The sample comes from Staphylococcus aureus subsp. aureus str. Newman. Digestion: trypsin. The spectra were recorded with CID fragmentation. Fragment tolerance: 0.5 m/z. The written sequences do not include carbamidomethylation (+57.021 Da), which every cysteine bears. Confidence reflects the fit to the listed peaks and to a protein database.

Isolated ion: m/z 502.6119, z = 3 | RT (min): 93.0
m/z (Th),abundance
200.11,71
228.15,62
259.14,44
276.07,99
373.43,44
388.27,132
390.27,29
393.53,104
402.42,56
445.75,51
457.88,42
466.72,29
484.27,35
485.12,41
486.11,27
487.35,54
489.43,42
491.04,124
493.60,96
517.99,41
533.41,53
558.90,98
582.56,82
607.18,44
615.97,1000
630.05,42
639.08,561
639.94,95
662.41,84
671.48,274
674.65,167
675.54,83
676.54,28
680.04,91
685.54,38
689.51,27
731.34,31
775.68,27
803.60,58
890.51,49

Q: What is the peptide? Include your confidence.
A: FQNIIDIEHQLK[Label:13C(6)15N(2)] (99%)

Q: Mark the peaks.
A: b2 276.07 | y6^2 388.27 | b3 390.27 | y7^2 445.75 | b8^2 487.35 | y8-H2O^2 or y8-NH3^2 493.60 | y4 533.41 | y9^2 558.90 | y10^2 615.97 | y5 662.41 | y11^2 680.04 | b6 731.34 | y7 890.51

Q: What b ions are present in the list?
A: b2, b3, b6 and b8.

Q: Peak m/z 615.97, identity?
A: The annotation at m/z 615.97 is y10^2, which stands for the last 10 residues (NIIDIEHQLK), charge 2+.

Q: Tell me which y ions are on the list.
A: y4, y5, y6, y7, y9, y10 and y11.

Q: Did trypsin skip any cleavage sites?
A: None present.